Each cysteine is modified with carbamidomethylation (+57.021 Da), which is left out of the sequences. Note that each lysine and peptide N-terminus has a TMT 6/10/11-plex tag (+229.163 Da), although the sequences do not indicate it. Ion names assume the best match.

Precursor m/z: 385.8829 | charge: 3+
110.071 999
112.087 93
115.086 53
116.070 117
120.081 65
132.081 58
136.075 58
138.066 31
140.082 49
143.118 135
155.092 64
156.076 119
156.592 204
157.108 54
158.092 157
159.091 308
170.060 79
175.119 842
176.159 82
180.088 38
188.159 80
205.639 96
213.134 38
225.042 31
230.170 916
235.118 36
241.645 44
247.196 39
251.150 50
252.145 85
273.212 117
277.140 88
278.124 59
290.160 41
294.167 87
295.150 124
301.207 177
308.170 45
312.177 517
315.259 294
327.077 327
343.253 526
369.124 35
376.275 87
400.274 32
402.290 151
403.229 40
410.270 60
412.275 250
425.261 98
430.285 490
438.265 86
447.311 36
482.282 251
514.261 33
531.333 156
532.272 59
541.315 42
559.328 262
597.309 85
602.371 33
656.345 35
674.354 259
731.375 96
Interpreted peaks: 110.071 imm H | 112.087 imm R-NH3 | 156.592 y2++ | 157.108 y1-H2O | 158.092 y1-NH3 | 175.119 y1 | 213.134 y3++ | 230.170 whole tag | 241.645 y4++ | 251.150 LH internal | 294.167 y2-H2O | 295.150 y2-NH3 | 308.170 GLH internal | 312.177 y2 | 315.259 a1 | 343.253 b1 | 402.290 a2 | 412.275 b2-H2O | 425.261 y3 | 430.285 b2 | 482.282 y4 | 531.333 a3 | 541.315 b3-H2O | 559.328 b3 | 597.309 y5 | 656.345 b4-H2O | 674.354 b4 | 731.375 b5
Interpretation: LSEDGLHR
Chance of being right: 99%
Modifications: only the fixed ones | Explained intensity: 71% | Backbone bonds with an ion: 7 of 7 | Protein: Transcription factor ETV6 (ETV6, P41212) | Location: 292-299 | Taxon: Homo sapiens | Order not fixed by the main ion series: none

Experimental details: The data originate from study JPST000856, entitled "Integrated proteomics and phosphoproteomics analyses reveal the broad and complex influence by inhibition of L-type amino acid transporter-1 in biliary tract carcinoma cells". The sample originates from Homo sapiens. Sample details: strain: KKU-213; material: biliary tract cancer cells; extract: whole proteome. Enzyme used for proteolysis: trypsin. The experiment used Q Exactive as its mass spectrometer.